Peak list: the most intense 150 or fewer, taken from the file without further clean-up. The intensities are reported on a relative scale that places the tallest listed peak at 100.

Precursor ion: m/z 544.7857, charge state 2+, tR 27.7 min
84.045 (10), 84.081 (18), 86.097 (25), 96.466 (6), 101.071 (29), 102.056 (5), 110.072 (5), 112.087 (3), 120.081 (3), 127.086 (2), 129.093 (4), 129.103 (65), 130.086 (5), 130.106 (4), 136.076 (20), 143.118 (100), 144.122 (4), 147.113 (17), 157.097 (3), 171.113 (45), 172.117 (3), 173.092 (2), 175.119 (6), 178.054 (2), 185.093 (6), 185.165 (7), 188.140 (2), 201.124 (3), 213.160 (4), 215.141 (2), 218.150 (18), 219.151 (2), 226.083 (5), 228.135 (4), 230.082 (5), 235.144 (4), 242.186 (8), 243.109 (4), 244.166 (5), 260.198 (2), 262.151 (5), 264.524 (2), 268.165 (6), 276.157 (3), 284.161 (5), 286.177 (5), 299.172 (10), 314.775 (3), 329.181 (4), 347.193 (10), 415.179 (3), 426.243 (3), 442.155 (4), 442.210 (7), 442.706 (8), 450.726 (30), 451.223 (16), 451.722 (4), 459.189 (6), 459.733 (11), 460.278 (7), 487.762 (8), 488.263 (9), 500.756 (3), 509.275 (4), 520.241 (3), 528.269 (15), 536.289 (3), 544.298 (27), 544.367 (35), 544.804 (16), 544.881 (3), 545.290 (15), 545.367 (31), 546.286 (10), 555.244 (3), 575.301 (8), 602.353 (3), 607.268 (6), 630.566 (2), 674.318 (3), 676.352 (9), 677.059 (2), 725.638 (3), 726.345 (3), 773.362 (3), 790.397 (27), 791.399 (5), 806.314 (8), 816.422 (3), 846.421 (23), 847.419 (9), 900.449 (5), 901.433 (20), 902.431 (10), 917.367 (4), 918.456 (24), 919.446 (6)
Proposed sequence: AVQNTDLEAK
Match confidence: confident, 99%
Alternatives: none close
Formula: C45H77N13O18
Calculated monoisotopic mass: 1087.5510 Da
Precursor mass error: +5.4 ppm
Intensity explained: 57%
From protein: Mtr-4 (WBGene00099643, A0A2A6B3M6)
Residues: 999-1008
Species: Pristionchus pacificus
Neutral mass: 1087.557 Da
Order not fixed by the main ion series: A1-V2
Identified fragments:
147.113 y1 +K
218.150 y2 +A
347.193 y3 +E
460.278 y4 +L
575.301 y5 +D
676.352 y6 +T
790.397 y7 +N
918.456 y8 +Q
459.733 y8++
171.113 b2 +AV
299.172 b3 +Q
129.103 y1-H2O
130.086 y1-NH3
201.124 y2-NH3
329.181 y3-H2O
773.362 y7-NH3
900.449 y8-H2O
901.433 y8-NH3
450.726 y8-H2O++
500.756 y9-NH3++
143.118 a2
228.135 int(VQ)
243.109 int(QN)
84.045 Imm-E-H2O
84.081 Imm-K-NH3
86.097 Imm-L/I
101.071 Imm-Q
102.056 Imm-E
130.106 y1-H2O isotope
144.122 a2 isotope
172.117 b2 isotope
219.151 y2 isotope
451.223 y8-H2O++ isotope
451.722 y8-H2O++ 2nd isotope
791.399 y7 isotope
902.431 y8-NH3 isotope

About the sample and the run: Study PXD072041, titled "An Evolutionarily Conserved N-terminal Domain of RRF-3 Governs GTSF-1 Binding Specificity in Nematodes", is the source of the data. Species in the dataset: Caenorhabditis briggsae and Pristionchus pacificus. Sample conditions: material: whole animals (gravid adults); genotype: wild type; treatment: IgG control (rabbit IgG); time: adult; extract: immunoprecipitation. The proteins underwent trypsin digestion. Precursors were fragmented using HCD; instrument: Q Exactive Plus.